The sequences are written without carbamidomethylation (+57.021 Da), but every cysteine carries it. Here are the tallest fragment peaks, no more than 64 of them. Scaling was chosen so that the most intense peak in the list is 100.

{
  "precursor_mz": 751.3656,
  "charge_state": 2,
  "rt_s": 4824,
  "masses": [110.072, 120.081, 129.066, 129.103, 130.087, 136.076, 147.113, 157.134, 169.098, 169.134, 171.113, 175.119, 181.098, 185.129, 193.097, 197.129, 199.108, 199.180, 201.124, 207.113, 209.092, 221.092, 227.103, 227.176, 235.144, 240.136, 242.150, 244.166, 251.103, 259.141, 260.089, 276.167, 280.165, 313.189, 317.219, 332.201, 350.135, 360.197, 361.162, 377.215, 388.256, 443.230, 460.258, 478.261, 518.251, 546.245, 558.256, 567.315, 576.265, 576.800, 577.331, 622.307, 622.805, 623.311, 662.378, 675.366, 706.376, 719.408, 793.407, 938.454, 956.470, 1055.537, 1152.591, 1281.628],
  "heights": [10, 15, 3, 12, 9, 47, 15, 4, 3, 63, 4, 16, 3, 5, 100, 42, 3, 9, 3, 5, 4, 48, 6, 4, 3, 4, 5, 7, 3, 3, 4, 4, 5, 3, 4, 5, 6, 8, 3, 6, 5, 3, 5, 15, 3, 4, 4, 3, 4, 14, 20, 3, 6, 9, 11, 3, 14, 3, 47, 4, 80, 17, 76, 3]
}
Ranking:
* GYEPVYSEVTTTR (0.99)
Modifications: none | Chemical formula: C66H100N16O24 | Monoisotopic mass: 1500.7096 Da | Precursor mass error: +4.7 ppm | Share of listed intensity explained: 75% | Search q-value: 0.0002 | Organism: Caenorhabditis elegans | Residues the ladder does not order: G1-Y2
Annotated peaks:
m/z 175.119: y1 +R
m/z 276.167: y2 +T
m/z 377.215: y3 +T
m/z 478.261: y4 +T
m/z 577.331: y5 +V
m/z 706.376: y6 +E
m/z 793.407: y7 +S
m/z 956.470: y8 +Y
m/z 1055.537: y9 +V
m/z 1152.591: y10 +P
m/z 576.800: y10^2
m/z 1281.628: y11 +E
m/z 221.092: b2 +GY
m/z 350.135: b3 +E
m/z 259.141: y2-NH3
m/z 938.454: y8-H2O
m/z 193.097: a2
m/z 169.134: int PV-CO
m/z 197.129: int PV
m/z 199.108: int EP-CO
m/z 201.124: int VT
m/z 209.092: int EP-H2O
m/z 227.103: int EP
m/z 251.103: int YS
m/z 576.265: int PVYSE
m/z 136.076: Imm-Y

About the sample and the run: Species in the dataset: Caenorhabditis elegans and Homo sapiens. Proteins were proteolysed with trypsin. The instrument in this experiment was Q Exactive HF; ions were fragmented by HCD.